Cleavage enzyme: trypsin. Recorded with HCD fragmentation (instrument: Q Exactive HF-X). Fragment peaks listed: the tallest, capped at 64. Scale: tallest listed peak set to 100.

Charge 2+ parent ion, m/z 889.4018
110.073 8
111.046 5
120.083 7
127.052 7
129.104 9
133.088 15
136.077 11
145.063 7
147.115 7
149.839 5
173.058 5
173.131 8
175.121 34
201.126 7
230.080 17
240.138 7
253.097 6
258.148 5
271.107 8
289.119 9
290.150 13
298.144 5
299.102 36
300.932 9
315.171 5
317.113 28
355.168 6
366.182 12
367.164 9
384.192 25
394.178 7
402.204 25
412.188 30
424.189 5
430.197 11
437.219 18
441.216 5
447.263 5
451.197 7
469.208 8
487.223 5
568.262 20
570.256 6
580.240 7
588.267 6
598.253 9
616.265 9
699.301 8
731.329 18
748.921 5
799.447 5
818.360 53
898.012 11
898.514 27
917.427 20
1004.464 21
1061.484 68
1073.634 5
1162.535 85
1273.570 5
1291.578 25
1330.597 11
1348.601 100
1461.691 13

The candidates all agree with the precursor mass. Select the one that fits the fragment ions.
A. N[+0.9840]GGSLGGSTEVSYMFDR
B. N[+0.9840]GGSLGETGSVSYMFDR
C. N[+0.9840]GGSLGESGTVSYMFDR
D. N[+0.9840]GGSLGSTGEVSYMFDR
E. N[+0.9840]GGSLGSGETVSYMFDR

Chosen: B (N[+0.9840]GGSLGETGSVSYMFDR).

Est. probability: 99%
Fragment ions: 1348.601 is y(12), 1162.535 is y(10), 1061.484 is y(9), 818.360 is y(6), 299.102 is b(4)-H2O, 175.121 is y(1), 412.188 is b(5)-H2O, 317.113 is b(4), 1291.578 is y(11), 402.204 is a(5), 1004.464 is y(8), 917.427 is y(7), 568.262 is y(4), 437.219 is y(3), 731.329 is y(5), 230.080 is b(3), 1461.691 is y(13), 290.150 is y(2), 430.197 is b(5), 1330.597 is y(12)-H2O, 136.077 is imm. Y, 616.265 is b(7), 598.253 is b(7)-H2O, 289.119 is a(4), 173.131 is int(SL-CO), 469.208 is b(6)-H2O, 699.301 is b(8)-H2O, 201.126 is int(SL), 145.063 is a(2), 240.138 is int(GSL-H2O), 120.083 is imm. F, 588.267 is a(7), 1273.570 is y(11)-H2O, 487.223 is b(6), 173.058 is b(2), 315.171 is int(GGSL), 258.148 is int(GSL)